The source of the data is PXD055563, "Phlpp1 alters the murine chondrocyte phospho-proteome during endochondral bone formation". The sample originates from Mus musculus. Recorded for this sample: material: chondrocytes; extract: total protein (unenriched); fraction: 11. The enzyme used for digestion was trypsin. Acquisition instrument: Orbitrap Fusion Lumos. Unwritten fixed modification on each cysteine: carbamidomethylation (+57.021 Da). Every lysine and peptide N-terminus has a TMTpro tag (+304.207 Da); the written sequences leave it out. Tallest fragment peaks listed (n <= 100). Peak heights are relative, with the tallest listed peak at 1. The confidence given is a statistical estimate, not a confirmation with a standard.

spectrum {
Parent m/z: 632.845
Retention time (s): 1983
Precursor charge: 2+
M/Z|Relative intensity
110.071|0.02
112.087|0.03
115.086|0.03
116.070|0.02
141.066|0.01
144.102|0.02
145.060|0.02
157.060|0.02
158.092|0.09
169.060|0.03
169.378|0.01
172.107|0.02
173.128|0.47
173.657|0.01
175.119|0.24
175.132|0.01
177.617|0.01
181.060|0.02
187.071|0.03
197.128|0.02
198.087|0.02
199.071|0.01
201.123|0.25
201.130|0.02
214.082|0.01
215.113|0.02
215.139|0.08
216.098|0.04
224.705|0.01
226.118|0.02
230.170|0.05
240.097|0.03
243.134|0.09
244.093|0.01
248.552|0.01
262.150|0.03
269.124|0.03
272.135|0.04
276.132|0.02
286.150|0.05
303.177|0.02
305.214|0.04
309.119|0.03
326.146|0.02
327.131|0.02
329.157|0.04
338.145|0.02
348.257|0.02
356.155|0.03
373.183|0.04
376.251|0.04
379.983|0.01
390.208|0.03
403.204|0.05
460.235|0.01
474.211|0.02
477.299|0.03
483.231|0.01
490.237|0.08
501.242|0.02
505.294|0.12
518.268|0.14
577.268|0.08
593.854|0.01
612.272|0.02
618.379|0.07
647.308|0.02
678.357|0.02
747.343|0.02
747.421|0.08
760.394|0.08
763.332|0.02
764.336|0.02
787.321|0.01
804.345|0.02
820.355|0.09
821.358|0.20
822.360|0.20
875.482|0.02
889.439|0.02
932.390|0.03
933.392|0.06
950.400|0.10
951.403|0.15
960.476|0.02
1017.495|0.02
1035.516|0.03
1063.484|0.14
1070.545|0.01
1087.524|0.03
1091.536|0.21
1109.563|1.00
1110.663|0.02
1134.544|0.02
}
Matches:
1. AEIEQSQR (99%)
Mods: only the fixed ones; Molecular formula: C46[13C]7H90N14[15N]2O19; Monoisotopic mass: 1263.6744 Da; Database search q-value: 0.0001; Protein's organism: Mus musculus; Order not shown by the fragments: none
Fragment annotation:
| m/z | ion |
|---|---|
| 175.119 | y1 |
| 303.177 | y2 |
| 390.208 | y3 |
| 518.268 | y4 |
| 647.308 | y5 |
| 760.394 | y6 |
| 889.439 | y7 |
| 376.251 | b1 |
| 505.294 | b2 |
| 618.379 | b3 |
| 747.421 | b4 |
| 875.482 | b5 |
| 158.092 | y1-17 |
| 286.150 | y2-17 |
| 373.183 | y3-17 |
| 501.242 | y4-17 |
| 348.257 | a1 |
| 477.299 | a2 |
| 112.087 | R-17 immonium |
| 305.214 | intact tag |